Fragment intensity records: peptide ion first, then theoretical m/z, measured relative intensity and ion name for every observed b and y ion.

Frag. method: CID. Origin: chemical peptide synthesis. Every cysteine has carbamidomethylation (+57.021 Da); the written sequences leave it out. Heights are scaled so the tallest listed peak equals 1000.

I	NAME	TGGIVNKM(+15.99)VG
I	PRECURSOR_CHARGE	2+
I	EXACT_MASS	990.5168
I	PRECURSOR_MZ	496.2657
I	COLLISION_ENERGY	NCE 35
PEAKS
Mz 159.076 Int 24 = b2
Mz 175.108 Int 169 = y2
Mz 216.098 Int 145 = b3
Mz 322.143 Int 36 = y3
Mz 329.182 Int 301 = b4
Mz 388.720 Int 72 = y7++
Mz 409.215 Int 614 = b8++
Mz 417.231 Int 36 = y8++
Mz 428.250 Int 229 = b5
Mz 445.742 Int 48 = y9++
Mz 450.238 Int 337 = y4
Mz 458.750 Int 1000 = b9++
Mz 542.293 Int 60 = b6
Mz 564.281 Int 361 = y5
Mz 663.349 Int 771 = y6
Mz 670.388 Int 157 = b7
Mz 776.433 Int 24 = y7
Mz 817.424 Int 614 = b8
Mz 833.455 Int 48 = y8

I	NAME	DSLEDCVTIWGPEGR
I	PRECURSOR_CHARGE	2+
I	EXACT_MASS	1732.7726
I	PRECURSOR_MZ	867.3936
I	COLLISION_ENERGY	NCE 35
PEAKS
Mz 361.183 Int 20 = y3
Mz 407.714 Int 30 = y7++
Mz 445.193 Int 30 = b4
Mz 458.236 Int 150 = y4
Mz 515.257 Int 830 = y5
Mz 560.220 Int 30 = b5
Mz 587.787 Int 30 = y10++
Mz 645.301 Int 30 = y11++
Mz 701.337 Int 1000 = y6
Mz 709.822 Int 50 = y12++
Mz 720.250 Int 60 = b6
Mz 766.364 Int 50 = y13++
Mz 809.880 Int 50 = y14++
Mz 814.421 Int 340 = y7
Mz 819.319 Int 190 = b7
Mz 915.468 Int 290 = y8
Mz 920.367 Int 90 = b8
Mz 1014.537 Int 70 = y9
Mz 1033.451 Int 330 = b9
Mz 1174.567 Int 50 = y10
Mz 1219.530 Int 420 = b10
Mz 1276.551 Int 90 = b11
Mz 1289.594 Int 60 = y11
Mz 1418.637 Int 10 = y12
Mz 1502.647 Int 20 = b13
Mz 1559.668 Int 10 = b14

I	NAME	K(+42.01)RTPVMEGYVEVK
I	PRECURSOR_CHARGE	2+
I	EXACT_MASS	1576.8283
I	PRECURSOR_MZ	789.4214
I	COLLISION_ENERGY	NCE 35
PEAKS
Mz 246.181 Int 120 = y2
Mz 327.214 Int 30 = b2
Mz 375.224 Int 70 = y3
Mz 378.215 Int 10 = b6++
Mz 412.213 Int 10 = y7++
Mz 428.262 Int 50 = b3
Mz 442.737 Int 40 = b7++
Mz 471.247 Int 130 = b8++
Mz 474.292 Int 90 = y4
Mz 525.314 Int 10 = b4
Mz 527.268 Int 20 = y9++
Mz 552.779 Int 320 = b9++
Mz 575.794 Int 20 = y10++
Mz 602.313 Int 210 = b10++
Mz 624.383 Int 190 = b5
Mz 626.318 Int 10 = y11++
Mz 637.356 Int 30 = y5
Mz 666.834 Int 210 = b11++
Mz 694.377 Int 240 = y6
Mz 704.369 Int 30 = y12++
Mz 716.369 Int 100 = b12++
Mz 755.423 Int 220 = b6
Mz 823.420 Int 80 = y7
Mz 884.466 Int 420 = b7
Mz 941.487 Int 330 = b8
Mz 954.460 Int 90 = y8
Mz 1053.529 Int 10 = y9
Mz 1104.551 Int 440 = b9
Mz 1150.581 Int 150 = y10
Mz 1203.619 Int 450 = b10
Mz 1251.629 Int 70 = y11
Mz 1332.662 Int 1000 = b11
Mz 1431.730 Int 350 = b12

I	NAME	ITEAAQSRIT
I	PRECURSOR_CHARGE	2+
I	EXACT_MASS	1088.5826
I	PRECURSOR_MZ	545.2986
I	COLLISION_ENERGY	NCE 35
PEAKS
Mz 215.139 Int 90 = b2
Mz 233.150 Int 90 = y2
Mz 302.674 Int 30 = y5++
Mz 344.182 Int 30 = b3
Mz 373.711 Int 40 = y7++
Mz 389.251 Int 90 = y3
Mz 415.219 Int 120 = b4
Mz 429.227 Int 740 = b8++
Mz 438.233 Int 70 = y8++
Mz 476.283 Int 410 = y4
Mz 485.769 Int 20 = b9++
Mz 486.256 Int 1000 = b5
Mz 488.757 Int 50 = y9++
Mz 604.341 Int 270 = y5
Mz 614.314 Int 90 = b6
Mz 675.378 Int 230 = y6
Mz 701.346 Int 40 = b7
Mz 746.416 Int 190 = y7
Mz 857.448 Int 620 = b8
Mz 875.458 Int 270 = y8
Mz 970.532 Int 130 = b9
Mz 976.506 Int 40 = y9

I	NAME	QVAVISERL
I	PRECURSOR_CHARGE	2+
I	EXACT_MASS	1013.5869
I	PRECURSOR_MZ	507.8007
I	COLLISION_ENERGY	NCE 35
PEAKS
Mz 228.134 Int 100 = b2
Mz 288.203 Int 100 = y2
Mz 299.171 Int 67 = b3
Mz 398.240 Int 100 = b4
Mz 417.246 Int 67 = y3
Mz 442.253 Int 100 = b8++
Mz 617.362 Int 1000 = y5
Mz 716.430 Int 100 = y6
Mz 787.467 Int 267 = y7

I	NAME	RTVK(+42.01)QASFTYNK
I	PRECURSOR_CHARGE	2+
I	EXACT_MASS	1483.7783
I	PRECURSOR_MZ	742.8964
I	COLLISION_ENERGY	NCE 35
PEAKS
Mz 258.156 Int 50 = b2
Mz 261.156 Int 250 = y2
Mz 357.224 Int 120 = b3
Mz 363.716 Int 60 = b6++
Mz 380.187 Int 70 = y6++
Mz 407.233 Int 110 = b7++
Mz 415.706 Int 70 = y7++
Mz 424.219 Int 240 = y3
Mz 479.735 Int 30 = y8++
Mz 480.767 Int 60 = b8++
Mz 525.267 Int 280 = y4
Mz 527.330 Int 430 = b4
Mz 531.291 Int 430 = b9++
Mz 612.822 Int 120 = b10++
Mz 614.322 Int 130 = y10++
Mz 655.389 Int 550 = b5
Mz 664.846 Int 30 = y11++
Mz 669.844 Int 190 = b11++
Mz 672.335 Int 100 = y5
Mz 726.426 Int 1000 = b6
Mz 759.367 Int 190 = y6
Mz 813.458 Int 360 = b7
Mz 830.404 Int 220 = y7
Mz 958.463 Int 110 = y8
Mz 960.526 Int 930 = b8
Mz 1061.574 Int 720 = b9
Mz 1128.568 Int 70 = y9
Mz 1224.637 Int 890 = b10
Mz 1227.637 Int 30 = y10
Mz 1328.684 Int 50 = y11
Mz 1338.680 Int 460 = b11

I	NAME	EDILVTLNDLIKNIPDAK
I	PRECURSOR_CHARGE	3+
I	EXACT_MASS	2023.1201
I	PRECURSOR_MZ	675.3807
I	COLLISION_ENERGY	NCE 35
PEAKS
Mz 358.161 Int 20 = b3
Mz 471.245 Int 10 = b4
Mz 570.313 Int 20 = b5
Mz 620.848 Int 30 = y11++
Mz 727.914 Int 1000 = y13++
Mz 777.448 Int 580 = y14++
Mz 785.452 Int 10 = y7
Mz 833.991 Int 80 = y15++
Mz 890.533 Int 20 = y16++

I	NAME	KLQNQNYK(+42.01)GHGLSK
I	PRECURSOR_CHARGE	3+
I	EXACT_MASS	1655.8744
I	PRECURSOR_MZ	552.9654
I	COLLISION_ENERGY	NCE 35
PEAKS
Mz 234.145 Int 90 = y2
Mz 242.186 Int 60 = b2
Mz 242.648 Int 40 = b4++
Mz 271.158 Int 50 = y5++
Mz 299.669 Int 60 = y6++
Mz 306.677 Int 10 = b5++
Mz 347.229 Int 50 = y3
Mz 363.698 Int 30 = b6++
Mz 370.245 Int 90 = b3
Mz 384.722 Int 130 = y7++
Mz 404.250 Int 240 = y4
Mz 445.230 Int 100 = b7++
Mz 466.253 Int 300 = y8++
Mz 484.288 Int 40 = b4
Mz 523.275 Int 140 = y9++
Mz 530.283 Int 100 = b8++
Mz 541.309 Int 560 = y5
Mz 587.304 Int 50 = y10++
Mz 598.331 Int 1000 = y6
Mz 612.346 Int 70 = b5
Mz 627.323 Int 140 = b10++
Mz 644.326 Int 290 = y11++
Mz 655.834 Int 120 = b11++
Mz 708.355 Int 300 = y12++
Mz 712.376 Int 290 = b12++
Mz 726.389 Int 220 = b6
Mz 755.892 Int 330 = b13++
Mz 764.897 Int 950 = y13++
Mz 768.436 Int 520 = y7
Mz 889.453 Int 180 = b7
Mz 931.500 Int 150 = y8
Mz 1045.542 Int 40 = y9
Mz 1059.558 Int 50 = b8
Mz 1116.580 Int 30 = b9
Mz 1287.644 Int 10 = y11

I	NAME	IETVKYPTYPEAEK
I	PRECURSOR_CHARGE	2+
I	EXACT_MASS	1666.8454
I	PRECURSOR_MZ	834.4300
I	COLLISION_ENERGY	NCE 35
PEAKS
Mz 243.134 Int 20 = b2
Mz 344.182 Int 70 = b3
Mz 347.193 Int 30 = y3
Mz 416.234 Int 10 = b7++
Mz 443.250 Int 50 = b4
Mz 476.235 Int 10 = y4
Mz 549.261 Int 10 = y9++
Mz 571.345 Int 70 = b5
Mz 573.288 Int 230 = y5
Mz 613.309 Int 70 = y10++
Mz 661.337 Int 10 = b11++
Mz 662.843 Int 30 = y11++
Mz 713.367 Int 170 = y12++
Mz 734.408 Int 380 = b6
Mz 736.351 Int 60 = y6
Mz 761.377 Int 10 = b13++
Mz 777.888 Int 80 = y13++
Mz 932.509 Int 20 = b8
Mz 934.452 Int 1000 = y8
Mz 1095.572 Int 150 = b9
Mz 1097.515 Int 890 = y9
Mz 1225.610 Int 250 = y10
Mz 1321.667 Int 50 = b11
Mz 1324.678 Int 30 = y11
Mz 1392.705 Int 30 = b12
Mz 1425.726 Int 30 = y12
Mz 1521.747 Int 50 = b13

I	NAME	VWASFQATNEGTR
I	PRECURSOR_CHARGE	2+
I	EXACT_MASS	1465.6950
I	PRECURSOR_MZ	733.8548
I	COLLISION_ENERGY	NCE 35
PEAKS
Mz 276.167 Int 80 = y2
Mz 286.155 Int 430 = b2
Mz 333.188 Int 180 = y3
Mz 339.164 Int 20 = y6++
Mz 357.192 Int 250 = b3
Mz 438.712 Int 10 = y8++
Mz 444.224 Int 150 = b4
Mz 462.231 Int 250 = y4
Mz 512.246 Int 50 = y9++
Mz 555.762 Int 90 = y10++
Mz 576.274 Int 440 = y5
Mz 591.293 Int 420 = b5
Mz 677.321 Int 940 = y6
Mz 684.321 Int 330 = y12++
Mz 719.351 Int 310 = b6
Mz 748.358 Int 1000 = y7
Mz 790.388 Int 230 = b7
Mz 876.417 Int 850 = y8
Mz 891.436 Int 110 = b8
Mz 1005.479 Int 120 = b9
Mz 1023.485 Int 420 = y9
Mz 1110.517 Int 650 = y10
Mz 1134.521 Int 140 = b10
Mz 1181.555 Int 920 = y11
Mz 1191.543 Int 60 = b11
Mz 1292.591 Int 40 = b12

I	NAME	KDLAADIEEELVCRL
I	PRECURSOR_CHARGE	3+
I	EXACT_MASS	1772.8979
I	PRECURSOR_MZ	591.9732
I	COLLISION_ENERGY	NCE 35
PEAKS
Mz 274.155 Int 34 = y4++
Mz 288.203 Int 91 = y2
Mz 330.697 Int 45 = y5++
Mz 428.250 Int 34 = b4
Mz 448.234 Int 511 = y3
Mz 459.739 Int 34 = y7++
Mz 493.245 Int 68 = b9++
Mz 499.287 Int 57 = b5
Mz 524.261 Int 11 = y8++
Mz 547.302 Int 534 = y4
Mz 557.767 Int 205 = b10++
Mz 580.803 Int 11 = y9++
Mz 614.314 Int 398 = b6
Mz 638.316 Int 11 = y10++
Mz 660.386 Int 159 = y5
Mz 663.843 Int 352 = b12++
Mz 709.353 Int 11 = y12++
Mz 727.398 Int 45 = b7
Mz 743.858 Int 102 = b13++
Mz 789.429 Int 45 = y6
Mz 821.909 Int 1000 = b14++
Mz 823.409 Int 205 = y14++
Mz 856.441 Int 57 = b8
Mz 918.471 Int 23 = y7
Mz 985.484 Int 34 = b9
Mz 1114.526 Int 91 = b10
Mz 1227.610 Int 23 = b11

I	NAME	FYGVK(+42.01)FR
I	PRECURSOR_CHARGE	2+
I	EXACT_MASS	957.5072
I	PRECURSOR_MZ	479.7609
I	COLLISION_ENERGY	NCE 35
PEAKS
Mz 175.119 Int 10 = y1
Mz 311.139 Int 300 = b2
Mz 322.187 Int 60 = y2
Mz 324.695 Int 20 = y5++
Mz 368.160 Int 60 = b3
Mz 406.227 Int 40 = y6++
Mz 467.229 Int 100 = b4
Mz 492.293 Int 250 = y3
Mz 591.361 Int 50 = y4
Mz 637.334 Int 40 = b5
Mz 648.383 Int 1000 = y5
Mz 784.403 Int 20 = b6
Mz 811.446 Int 30 = y6

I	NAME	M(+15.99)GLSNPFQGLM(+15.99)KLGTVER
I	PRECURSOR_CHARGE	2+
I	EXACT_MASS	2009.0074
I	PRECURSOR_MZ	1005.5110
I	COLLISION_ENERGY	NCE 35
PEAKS
Mz 561.299 Int 600 = y5
Mz 674.383 Int 400 = y6
Mz 746.403 Int 800 = y13++
Mz 763.344 Int 400 = b7
Mz 802.478 Int 400 = y7
Mz 803.424 Int 400 = y14++
Mz 846.941 Int 400 = y15++
Mz 891.403 Int 400 = b8
Mz 931.993 Int 400 = y17++
Mz 949.514 Int 800 = y8
Mz 1119.619 Int 600 = y10
Mz 1247.678 Int 400 = y11
Mz 1491.799 Int 1000 = y13
Mz 1835.903 Int 400 = b17

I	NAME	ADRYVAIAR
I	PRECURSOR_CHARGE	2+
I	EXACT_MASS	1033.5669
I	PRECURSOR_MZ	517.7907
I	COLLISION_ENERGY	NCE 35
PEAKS
Mz 175.119 Int 50 = y1
Mz 246.156 Int 20 = y2
Mz 343.172 Int 50 = b3
Mz 359.240 Int 20 = y3
Mz 395.216 Int 20 = b7++
Mz 424.759 Int 1000 = y7++
Mz 430.277 Int 90 = y4
Mz 482.272 Int 30 = y8++
Mz 506.236 Int 40 = b4
Mz 529.346 Int 70 = y5
Mz 605.304 Int 20 = b5
Mz 676.341 Int 50 = b6
Mz 692.409 Int 160 = y6
Mz 789.425 Int 110 = b7
Mz 860.462 Int 130 = b8